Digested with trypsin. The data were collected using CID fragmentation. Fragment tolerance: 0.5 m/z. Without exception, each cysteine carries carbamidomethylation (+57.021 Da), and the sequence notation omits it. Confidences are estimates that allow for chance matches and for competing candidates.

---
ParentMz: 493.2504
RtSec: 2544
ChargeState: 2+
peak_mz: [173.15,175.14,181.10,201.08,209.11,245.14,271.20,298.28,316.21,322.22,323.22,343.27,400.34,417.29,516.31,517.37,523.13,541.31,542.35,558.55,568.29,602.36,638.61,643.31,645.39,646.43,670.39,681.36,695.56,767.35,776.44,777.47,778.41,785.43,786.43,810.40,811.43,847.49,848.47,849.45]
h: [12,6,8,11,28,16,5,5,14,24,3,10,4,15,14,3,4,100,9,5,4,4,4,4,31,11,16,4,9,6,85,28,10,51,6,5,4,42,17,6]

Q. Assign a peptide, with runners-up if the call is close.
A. SLDEPTPAR
Probability: 99%
Alternative assignments: n/a

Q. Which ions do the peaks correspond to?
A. 175.14 y1 | 343.27 y3 | 541.31 y5 | 271.20 y5^2 | 670.39 y6 | 785.43 y7 | 201.08 b2 | 316.21 b3 | 643.31 b6 | 811.43 b8 | 767.35 y7-18 | 298.28 b3-18 | 173.15 a2 | 417.29 a4 | 786.43 y7+i

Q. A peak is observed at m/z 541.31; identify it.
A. Peak at m/z 541.31, assigned y5: the last 5 residues (PTPAR), charge 1+.

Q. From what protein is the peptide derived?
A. HD family phosphohydrolase (B9G79_11395, A0A1Z3N9H6, Bdellovibrio bacteriovorus), residues 728 to 736; it is shared, with other genes numbering 2.

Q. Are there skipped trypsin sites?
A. None.